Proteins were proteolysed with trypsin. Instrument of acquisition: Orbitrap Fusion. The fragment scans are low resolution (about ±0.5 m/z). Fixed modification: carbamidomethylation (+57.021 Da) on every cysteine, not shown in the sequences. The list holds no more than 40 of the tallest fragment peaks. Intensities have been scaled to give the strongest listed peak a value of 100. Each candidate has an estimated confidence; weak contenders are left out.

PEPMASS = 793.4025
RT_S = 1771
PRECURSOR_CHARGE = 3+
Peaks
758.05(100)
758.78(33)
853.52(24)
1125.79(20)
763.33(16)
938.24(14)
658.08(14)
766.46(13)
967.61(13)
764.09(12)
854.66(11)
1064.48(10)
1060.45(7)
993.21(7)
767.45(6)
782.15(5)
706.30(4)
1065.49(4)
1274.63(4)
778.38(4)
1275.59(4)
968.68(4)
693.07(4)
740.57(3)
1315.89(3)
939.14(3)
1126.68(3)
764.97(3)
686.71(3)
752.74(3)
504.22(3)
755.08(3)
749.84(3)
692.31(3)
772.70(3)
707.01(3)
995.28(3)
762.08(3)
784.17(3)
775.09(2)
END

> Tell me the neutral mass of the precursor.
The calculation (m/z − 1.00728) × 3 returns 2377.186 Da.

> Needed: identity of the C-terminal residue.
Arginine [R].

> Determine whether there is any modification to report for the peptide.
None to report.

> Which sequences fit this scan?
1) KMEDCSELAPLHNPANLIGIR: 99%

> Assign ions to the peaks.
504.22  b(4)
658.08  y(12)(2+)
706.30  b(12)(2+)
763.33  b(13)(2+)
853.52  y(8)
854.66  y(8) iso1
938.24  y(17)(2+)
967.61  y(9)
968.68  y(9) iso1
1064.48  b(9)
1065.49  b(9) iso1
1125.79  y(20)(2+)
1274.63  b(11)
1275.59  b(11) iso1

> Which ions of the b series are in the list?
b4, b9, b11, b12 and b13.

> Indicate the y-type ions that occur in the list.
y8, y9, y12, y17 and y20.

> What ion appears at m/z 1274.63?
The ion b(11) gives the peak at m/z 1274.63; it corresponds to the first 11 residues (KMEDCSELAPL), charge 1+.

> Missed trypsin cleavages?
Count: 1. Location: after K1.